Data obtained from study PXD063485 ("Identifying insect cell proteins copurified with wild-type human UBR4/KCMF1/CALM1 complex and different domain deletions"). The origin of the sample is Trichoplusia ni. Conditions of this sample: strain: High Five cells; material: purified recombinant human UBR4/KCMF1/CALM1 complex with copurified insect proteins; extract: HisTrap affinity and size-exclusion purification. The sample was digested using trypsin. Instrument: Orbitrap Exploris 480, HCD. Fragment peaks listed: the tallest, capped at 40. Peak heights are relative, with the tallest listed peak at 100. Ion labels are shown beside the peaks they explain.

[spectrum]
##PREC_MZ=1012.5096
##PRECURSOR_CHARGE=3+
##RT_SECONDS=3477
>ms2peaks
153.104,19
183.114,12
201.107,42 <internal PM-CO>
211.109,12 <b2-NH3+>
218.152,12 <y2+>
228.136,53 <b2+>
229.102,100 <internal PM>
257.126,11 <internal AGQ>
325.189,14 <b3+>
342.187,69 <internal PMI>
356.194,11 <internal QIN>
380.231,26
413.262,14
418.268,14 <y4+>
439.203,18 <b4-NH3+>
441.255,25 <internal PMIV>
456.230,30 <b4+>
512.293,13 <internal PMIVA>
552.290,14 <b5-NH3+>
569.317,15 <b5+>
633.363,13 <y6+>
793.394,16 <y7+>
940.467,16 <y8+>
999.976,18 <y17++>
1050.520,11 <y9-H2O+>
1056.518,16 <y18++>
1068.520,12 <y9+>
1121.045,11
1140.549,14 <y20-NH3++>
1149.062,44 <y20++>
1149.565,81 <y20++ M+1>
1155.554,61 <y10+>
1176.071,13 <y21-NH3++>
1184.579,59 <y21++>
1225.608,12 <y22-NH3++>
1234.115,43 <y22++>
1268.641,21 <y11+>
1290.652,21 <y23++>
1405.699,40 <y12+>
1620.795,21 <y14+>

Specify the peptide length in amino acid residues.
Peptide length = 27 residues.

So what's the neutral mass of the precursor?
Subtract 1.00728 from the m/z and multiply the result by 3: 3034.507 Da.

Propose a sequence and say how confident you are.
1. LNPMIVAGQINTYSQHISQFC[Carbamidomethyl]SQSLAK	99%

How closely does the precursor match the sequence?
Using the theoretical m/z of 1012.5074, one obtains an error of +2.1 ppm.

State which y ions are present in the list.
y2, y4, y6, y7, y8, y9, y10, y11, y12, y14, y17, y18, y20, y21, y22 and y23.

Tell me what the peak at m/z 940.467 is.
mz=940.467; ion=y8+; description=the last 8 residues (FCSQSLAK), charge 1+

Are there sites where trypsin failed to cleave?
Missed sites: 0.